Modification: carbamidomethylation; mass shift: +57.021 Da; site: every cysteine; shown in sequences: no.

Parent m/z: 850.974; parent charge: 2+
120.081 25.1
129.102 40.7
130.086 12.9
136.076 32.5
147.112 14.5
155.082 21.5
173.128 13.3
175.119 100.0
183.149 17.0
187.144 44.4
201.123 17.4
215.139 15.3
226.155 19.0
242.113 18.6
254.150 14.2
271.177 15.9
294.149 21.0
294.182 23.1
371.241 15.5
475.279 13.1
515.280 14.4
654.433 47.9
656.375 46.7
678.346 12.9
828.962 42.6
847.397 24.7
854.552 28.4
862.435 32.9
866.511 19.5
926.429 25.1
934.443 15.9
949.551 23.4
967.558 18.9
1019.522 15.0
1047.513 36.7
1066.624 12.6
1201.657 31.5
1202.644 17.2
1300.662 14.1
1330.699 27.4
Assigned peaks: 175.119 -> y1 +R, 654.433 -> y6, 854.552 -> y8 +SL, 1201.657 -> y11 +SME, 1330.699 -> y12 +E, 215.139 -> b2 +TL, 371.241 -> b3 +R, 847.397 -> b7, 934.443 -> b8 +S, 1047.513 -> b9 +L, 1300.662 -> b12 +PGV, 271.177 -> y2-NH3, 187.144 -> a2, 1019.522 -> a9, 155.082 -> internal PG, 173.128 -> internal SL-CO, 201.123 -> internal SL, 254.150 -> internal PGV
Suggested sequence: TLRESMESLPGVILR
Conf.: very high
Other possibilities: n/a
Intensity explained: 50% | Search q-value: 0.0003 | From protein: Putative TonB-dependent receptor (NITMOv2_0554, A0A0K2G7T3) | Location: 155-169 | Observed mass: 1699.933 Da

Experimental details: Sample from Nitrospira moscoviensis. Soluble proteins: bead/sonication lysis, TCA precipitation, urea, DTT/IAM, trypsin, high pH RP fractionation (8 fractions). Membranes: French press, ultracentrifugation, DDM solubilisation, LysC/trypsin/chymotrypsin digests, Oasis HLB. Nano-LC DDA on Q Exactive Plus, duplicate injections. Conditions of this sample: strain: M-1; genome: NZ_CP011801.1; material: cells; medium: NOB mineral salts medium with nitrite; setting: membrane bioreactor, steady state; extract: membrane protein fraction (DDM solubilised). Digestion protease: trypsin.